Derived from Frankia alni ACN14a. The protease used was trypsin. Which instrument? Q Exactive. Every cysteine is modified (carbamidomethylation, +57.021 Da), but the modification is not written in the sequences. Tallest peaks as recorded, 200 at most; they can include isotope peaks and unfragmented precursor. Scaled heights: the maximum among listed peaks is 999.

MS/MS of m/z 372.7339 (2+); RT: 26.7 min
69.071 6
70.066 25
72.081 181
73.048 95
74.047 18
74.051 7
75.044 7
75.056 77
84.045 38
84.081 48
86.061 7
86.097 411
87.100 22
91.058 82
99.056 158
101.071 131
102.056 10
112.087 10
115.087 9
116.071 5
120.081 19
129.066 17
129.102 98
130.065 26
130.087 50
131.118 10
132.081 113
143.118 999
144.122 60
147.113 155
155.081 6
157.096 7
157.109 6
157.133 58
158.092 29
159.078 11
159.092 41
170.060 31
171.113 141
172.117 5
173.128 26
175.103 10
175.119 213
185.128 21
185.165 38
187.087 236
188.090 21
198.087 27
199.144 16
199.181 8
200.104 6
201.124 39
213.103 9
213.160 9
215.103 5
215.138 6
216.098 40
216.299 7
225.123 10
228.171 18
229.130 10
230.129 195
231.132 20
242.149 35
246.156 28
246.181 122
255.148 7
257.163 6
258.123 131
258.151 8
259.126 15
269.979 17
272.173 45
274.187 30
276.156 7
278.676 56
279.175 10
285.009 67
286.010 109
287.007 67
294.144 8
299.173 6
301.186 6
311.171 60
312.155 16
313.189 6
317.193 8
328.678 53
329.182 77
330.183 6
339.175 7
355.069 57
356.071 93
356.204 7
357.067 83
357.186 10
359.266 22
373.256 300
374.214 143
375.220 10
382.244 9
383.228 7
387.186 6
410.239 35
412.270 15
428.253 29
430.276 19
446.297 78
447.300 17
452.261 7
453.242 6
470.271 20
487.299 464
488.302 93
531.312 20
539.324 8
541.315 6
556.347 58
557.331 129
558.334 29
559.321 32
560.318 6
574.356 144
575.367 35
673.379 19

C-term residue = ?
Lysine (K).

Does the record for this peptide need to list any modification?
No.

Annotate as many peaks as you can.
y(1) +K: 147.113
y(2) +V: 246.181
y(3) +I: 359.266
y(4) +S: 446.297
y(5) +Q: 574.356
b(2) +GI: 171.113
b(3) +Q: 299.173
y(1)-H2O: 129.102
y(1)-NH3: 130.087
y(2)-H2O: 228.171
y(4)-NH3(2+): 215.138
y(5)-H2O: 556.347
y(5)-NH3: 557.331
y(5)-H2O(2+): 278.676
a(2): 143.118
internal SI-CO: 173.128
internal IV-CO: 185.165
internal QS-H2O: 198.087
internal SI: 201.124
internal IV: 213.160
internal QS: 216.098
internal IQ: 242.149
internal IQS-H2O: 311.171
internal IQS: 329.182
internal QSIV: 428.253
Imm-V: 72.081
Imm-Q-NH3: 84.045
Imm-K-NH3: 84.081
Imm-L/I: 86.097
Imm-Q: 101.071
Imm-L/I isotope: 87.100
a(2) isotope: 144.122
b(2) isotope: 172.117
y(5)-H2O(2+) isotope: 279.175
internal IQS isotope: 330.183
y(4) isotope: 447.300
y(5)-NH3 isotope: 558.334

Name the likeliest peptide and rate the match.
GIQSIVK (high)